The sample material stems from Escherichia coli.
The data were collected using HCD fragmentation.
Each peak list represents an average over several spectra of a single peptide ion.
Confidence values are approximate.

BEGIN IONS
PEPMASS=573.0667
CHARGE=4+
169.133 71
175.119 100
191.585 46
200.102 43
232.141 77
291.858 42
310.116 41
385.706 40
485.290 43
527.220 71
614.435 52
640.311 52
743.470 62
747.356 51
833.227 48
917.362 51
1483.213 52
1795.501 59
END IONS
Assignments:
  175.12 y1
  614.44 y5
  743.47 y6
  747.36 b7
Top candidate: VAENGYIAIALNDTTEVVIKR (low)